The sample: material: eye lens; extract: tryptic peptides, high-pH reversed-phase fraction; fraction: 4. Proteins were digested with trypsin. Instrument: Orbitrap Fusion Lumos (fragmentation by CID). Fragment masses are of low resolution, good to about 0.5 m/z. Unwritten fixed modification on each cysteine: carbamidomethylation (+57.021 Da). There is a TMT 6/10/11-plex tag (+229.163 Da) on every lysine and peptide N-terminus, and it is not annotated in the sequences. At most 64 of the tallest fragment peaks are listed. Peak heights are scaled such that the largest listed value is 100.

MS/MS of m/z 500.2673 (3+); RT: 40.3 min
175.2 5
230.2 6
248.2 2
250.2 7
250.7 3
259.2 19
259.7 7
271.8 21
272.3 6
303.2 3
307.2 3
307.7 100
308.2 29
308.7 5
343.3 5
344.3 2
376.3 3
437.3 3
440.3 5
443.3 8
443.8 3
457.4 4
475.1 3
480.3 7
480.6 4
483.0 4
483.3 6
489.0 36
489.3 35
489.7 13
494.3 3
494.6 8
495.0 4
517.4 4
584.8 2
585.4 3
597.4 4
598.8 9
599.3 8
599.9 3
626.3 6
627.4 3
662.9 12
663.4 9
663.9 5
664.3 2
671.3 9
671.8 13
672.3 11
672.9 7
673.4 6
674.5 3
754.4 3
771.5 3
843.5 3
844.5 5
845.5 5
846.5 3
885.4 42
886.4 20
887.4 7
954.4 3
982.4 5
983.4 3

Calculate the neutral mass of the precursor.
Evaluating 3 × (m/z − 1.00728) gives 1497.780 Da.

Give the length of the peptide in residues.
Number of residues: 9.

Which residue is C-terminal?
It is arginine (R).

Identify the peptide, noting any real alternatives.
1. IRDMQWHQR (confidence 0.99)

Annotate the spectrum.
307.7  b3^2+
885.4  y6
886.4  y6 isotope
662.9  b8^2+
598.8  b7^2+
443.3  y6^2+
626.3  y4
343.3  b1
175.2  y1
440.3  y3
597.4  b3-NH3
437.3  b5^2+
754.4  y5
627.4  y4 isotope
303.2  y2

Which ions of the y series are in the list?
y1, y2, y3, y4, y5 and y6.

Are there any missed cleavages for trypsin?
1 (after R2).

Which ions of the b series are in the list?
b1, b3, b5, b7 and b8.

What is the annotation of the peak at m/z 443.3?
The ion observed at m/z 443.3 is y6^2+. It represents the last 6 residues (MQWHQR), charge 2+.